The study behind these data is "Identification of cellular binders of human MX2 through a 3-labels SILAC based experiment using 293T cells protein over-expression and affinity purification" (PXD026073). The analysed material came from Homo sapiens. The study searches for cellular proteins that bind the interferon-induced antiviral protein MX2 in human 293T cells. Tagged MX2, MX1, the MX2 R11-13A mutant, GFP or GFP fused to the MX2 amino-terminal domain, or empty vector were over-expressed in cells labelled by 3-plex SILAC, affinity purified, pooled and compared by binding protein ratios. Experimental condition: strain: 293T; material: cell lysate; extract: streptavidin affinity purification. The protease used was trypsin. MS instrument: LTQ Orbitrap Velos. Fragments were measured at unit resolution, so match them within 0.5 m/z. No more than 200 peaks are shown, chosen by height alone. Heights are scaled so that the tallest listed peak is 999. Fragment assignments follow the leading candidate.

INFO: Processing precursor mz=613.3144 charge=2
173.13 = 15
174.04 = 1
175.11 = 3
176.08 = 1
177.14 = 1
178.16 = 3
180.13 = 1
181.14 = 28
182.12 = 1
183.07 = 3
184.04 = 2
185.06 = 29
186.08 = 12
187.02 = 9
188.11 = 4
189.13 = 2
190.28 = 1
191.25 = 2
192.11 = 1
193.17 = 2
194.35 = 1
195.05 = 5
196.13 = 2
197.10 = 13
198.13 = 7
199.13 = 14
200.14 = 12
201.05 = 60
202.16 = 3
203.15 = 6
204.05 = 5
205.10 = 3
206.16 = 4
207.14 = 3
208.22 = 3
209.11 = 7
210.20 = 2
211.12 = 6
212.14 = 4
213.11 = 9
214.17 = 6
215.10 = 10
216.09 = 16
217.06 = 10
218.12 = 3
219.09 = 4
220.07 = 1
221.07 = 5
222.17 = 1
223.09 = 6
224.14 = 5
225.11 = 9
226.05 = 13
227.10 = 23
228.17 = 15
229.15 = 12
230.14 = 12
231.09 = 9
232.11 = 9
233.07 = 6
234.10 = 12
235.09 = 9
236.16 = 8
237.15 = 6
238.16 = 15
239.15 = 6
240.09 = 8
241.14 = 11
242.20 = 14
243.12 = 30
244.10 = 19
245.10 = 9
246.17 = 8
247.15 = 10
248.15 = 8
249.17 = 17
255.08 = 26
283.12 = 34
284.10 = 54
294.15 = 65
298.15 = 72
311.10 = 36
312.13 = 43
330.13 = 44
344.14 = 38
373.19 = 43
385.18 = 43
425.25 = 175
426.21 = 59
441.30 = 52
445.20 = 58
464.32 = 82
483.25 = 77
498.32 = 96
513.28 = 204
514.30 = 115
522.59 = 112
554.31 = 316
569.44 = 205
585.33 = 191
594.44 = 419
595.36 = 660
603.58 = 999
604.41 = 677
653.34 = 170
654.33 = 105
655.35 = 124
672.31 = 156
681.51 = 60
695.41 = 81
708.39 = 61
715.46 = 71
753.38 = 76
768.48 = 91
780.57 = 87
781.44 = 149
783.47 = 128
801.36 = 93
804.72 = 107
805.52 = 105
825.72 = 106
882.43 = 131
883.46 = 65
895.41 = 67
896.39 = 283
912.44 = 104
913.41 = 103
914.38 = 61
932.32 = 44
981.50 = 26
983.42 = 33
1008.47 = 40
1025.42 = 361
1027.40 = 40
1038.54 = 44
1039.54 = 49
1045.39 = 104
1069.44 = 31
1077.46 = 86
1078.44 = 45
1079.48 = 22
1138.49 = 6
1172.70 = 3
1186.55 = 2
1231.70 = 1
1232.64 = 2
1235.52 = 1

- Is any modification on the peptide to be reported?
  Yes, the peptide is modified: a heavy SILAC label on R10.

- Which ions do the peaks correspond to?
    181.14 y1 +R[+6.0201]
  294.15 y2 +L
  425.25 y3 +M
  554.31 y4 +E
  653.34 y5 +V
  781.44 y6 +Q
  896.39 y7 +D
  1025.42 y8 +E
  513.28 y8^2
  201.05 b2 +SL
  330.13 b3 +E
  445.20 b4 +D
  672.31 b6 +QV
  801.36 b7 +E
  932.32 b8 +M
  1045.39 b9 +L
  1008.47 y8-NH3
  312.13 b3-H2O
  655.35 b6-NH3
  1027.40 b9-H2O
  426.21 y3 13C

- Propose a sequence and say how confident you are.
  SLEDQVEMLR[+6.0201]
ID confidence: near certain

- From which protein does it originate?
  Glucosidase 2 subunit beta (PRKCSH, P14314), residues 168 to 177.

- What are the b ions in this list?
  b2, b3, b4, b6, b7, b8 and b9.